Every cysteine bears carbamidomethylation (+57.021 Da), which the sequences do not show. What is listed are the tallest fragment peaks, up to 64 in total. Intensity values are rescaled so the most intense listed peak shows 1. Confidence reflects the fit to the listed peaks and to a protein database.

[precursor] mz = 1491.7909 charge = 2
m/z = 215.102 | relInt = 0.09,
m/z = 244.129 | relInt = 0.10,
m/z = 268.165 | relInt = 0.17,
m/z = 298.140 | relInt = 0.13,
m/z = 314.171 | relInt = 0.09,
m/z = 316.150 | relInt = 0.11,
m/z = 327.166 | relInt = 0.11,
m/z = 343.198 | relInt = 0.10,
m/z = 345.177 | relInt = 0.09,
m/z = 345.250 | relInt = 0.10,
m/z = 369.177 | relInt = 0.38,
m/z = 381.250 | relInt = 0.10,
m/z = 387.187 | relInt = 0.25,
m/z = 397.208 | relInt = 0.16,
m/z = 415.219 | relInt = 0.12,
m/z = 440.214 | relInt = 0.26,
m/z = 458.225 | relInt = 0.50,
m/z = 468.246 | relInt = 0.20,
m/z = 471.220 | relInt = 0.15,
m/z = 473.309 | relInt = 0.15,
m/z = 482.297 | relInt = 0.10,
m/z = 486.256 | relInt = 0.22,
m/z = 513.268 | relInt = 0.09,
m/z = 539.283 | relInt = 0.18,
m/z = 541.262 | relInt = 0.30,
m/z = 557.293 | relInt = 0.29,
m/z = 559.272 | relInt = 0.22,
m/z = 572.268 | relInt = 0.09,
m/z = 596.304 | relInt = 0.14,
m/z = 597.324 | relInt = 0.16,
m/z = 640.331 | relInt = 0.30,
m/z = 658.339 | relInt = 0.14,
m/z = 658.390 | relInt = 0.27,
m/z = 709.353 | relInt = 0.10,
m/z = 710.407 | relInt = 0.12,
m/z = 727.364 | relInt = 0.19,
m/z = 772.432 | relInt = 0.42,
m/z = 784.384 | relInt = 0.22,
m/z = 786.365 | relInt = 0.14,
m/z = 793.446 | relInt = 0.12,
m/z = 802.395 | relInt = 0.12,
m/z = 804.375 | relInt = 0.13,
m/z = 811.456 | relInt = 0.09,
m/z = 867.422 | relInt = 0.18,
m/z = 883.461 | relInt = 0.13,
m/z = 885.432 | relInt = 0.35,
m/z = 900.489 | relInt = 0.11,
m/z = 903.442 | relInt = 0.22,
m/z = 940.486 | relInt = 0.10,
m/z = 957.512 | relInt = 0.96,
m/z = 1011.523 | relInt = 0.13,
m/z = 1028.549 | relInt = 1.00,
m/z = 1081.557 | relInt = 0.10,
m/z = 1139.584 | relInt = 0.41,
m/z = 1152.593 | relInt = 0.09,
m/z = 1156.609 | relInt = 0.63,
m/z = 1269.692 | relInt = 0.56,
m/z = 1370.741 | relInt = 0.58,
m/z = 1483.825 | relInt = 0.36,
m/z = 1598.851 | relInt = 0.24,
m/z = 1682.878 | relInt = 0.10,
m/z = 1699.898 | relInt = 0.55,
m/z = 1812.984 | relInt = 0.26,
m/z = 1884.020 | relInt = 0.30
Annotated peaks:
mz,ion
345.250,y3+
473.309,y4+
658.390,y6+
772.432,y7+
900.489,y8+
957.512,y9+
1028.549,y10+
1156.609,y11+
1269.692,y12+
1370.741,y13+
1483.825,y14+
1598.851,y15+
1699.898,y16+
1812.984,y17+
1884.020,y18+
215.102,b2+
314.171,b3+
415.219,b4+
486.256,b5+
557.293,b6+
658.339,b7+
802.395,b9+
903.442,b10+
883.461,y8-NH3+
940.486,y9-NH3+
1011.523,y10-NH3+
1139.584,y11-NH3+
1682.878,y16-NH3+
397.208,b4-H2O+
468.246,b5-H2O+
539.283,b6-H2O+
640.331,b7-H2O+
727.364,b8-H2O+
784.384,b9-H2O+
885.432,b10-H2O+
1081.557,b12-H2O+
1152.593,b13-H2O+
244.129,TAA internal
268.165,PVA internal
298.140,DVT-H2O internal
316.150,DVT internal
343.198,TLQ internal
345.177,TAAT internal
381.250,PVAI internal
387.187,DVTA internal
482.297,PVAIT internal
597.324,PVAITD internal
Matches:
* VDVTAATSGTPVAITDLTLQAGQNGQQVVK | 0.99
Formula: C127H216N36O46
Theoretical neutral mass: 2981.5669 Da
Precursor mass error: +0.1 ppm
Backbone bonds with an ion: 23 of 29
Residues the ladder does not order: V1-D2, S8-G9, P11-V12, G25-Q26, V28-K30

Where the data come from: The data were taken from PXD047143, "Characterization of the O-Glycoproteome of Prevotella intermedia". The biological source of the sample is Prevotella intermedia ATCC 25611 = DSM 20706. Conditions of this sample: strain: ATCC 25611. The proteins underwent trypsin digestion. For these measurements the instrument was Orbitrap Fusion Lumos.